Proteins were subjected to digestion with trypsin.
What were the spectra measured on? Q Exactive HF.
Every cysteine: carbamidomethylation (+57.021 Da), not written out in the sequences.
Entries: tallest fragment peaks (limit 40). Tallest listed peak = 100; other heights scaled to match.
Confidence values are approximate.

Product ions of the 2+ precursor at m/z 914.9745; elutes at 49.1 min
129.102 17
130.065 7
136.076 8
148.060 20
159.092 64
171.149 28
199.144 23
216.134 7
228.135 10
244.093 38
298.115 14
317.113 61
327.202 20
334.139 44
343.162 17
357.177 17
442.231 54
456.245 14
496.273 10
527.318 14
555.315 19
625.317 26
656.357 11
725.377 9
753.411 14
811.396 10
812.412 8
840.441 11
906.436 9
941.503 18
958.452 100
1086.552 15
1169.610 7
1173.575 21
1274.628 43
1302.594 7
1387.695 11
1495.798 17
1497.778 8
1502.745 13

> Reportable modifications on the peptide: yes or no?
None to report.

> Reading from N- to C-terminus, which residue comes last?
Glutamate, written E.

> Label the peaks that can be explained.
ion	m/z
y1+	148.060
y2+	334.139
y8+	958.452
y9+	1086.552
y10+	1173.575
y11+	1274.628
y12+	1387.695
y13+	1502.745
b2+	199.144
b3+	327.202
b4+	442.231
b5+	555.315
b6+	656.357
b14+	1495.798
b7-H2O+	725.377
a2+	171.149
a5+	527.318
int SK	216.134
int VQ	228.135
int QD	244.093
int VQD	343.162
int QDI	357.177
int VQDI	456.245
int PPSTI	496.273
int PPSTIE	625.317
imm. W	159.092

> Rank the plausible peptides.
VVQDITSKPPSTIEWE (99%)